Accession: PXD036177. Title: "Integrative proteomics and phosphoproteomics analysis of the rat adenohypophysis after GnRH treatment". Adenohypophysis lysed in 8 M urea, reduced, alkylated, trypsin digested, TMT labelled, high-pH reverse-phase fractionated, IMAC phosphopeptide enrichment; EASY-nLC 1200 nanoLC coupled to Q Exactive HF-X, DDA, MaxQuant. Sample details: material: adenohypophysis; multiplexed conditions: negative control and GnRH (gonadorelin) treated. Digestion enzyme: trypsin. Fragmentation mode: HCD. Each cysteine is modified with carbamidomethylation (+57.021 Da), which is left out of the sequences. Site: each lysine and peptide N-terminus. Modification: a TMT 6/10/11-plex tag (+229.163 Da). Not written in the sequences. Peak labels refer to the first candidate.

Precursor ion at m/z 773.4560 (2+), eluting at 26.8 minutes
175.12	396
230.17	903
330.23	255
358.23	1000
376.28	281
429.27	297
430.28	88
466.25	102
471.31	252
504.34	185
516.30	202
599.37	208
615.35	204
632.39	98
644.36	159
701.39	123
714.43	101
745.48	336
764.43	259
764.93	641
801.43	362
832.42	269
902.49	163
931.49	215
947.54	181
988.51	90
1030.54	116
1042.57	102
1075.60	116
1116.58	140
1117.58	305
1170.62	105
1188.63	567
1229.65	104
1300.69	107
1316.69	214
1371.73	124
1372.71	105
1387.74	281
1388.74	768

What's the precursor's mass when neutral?
Multiplying (m/z − 1.00728) by 2 gives a neutral mass of 1544.897 Da.

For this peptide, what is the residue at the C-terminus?
Lysine, written K.

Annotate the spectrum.
whole tag	230.17
a1	330.23
b1	358.23
y1	376.28
b2	471.31
y2	504.34
b3	599.37
y3	632.39
y4	745.48
b5	801.43
y6	947.54
b7	1042.57
y7	1075.60
b8	1170.62

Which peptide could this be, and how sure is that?
QLQSDLQQK
Conf.: 99%
Other contenders: none close
Probable co-eluting peptide: QASQGMVGQLAAR, charge 2, m/z 773.43; its peaks: y1 175.12, b2 429.27, y4 430.28, b3 516.30, y6 615.35, b4 644.36, y7 714.43, b6 832.42, y9 902.49, b7 931.49, b8 988.51, y10 1030.54, y11 1117.58, b10 1229.65, b11 1300.69, b12 1371.73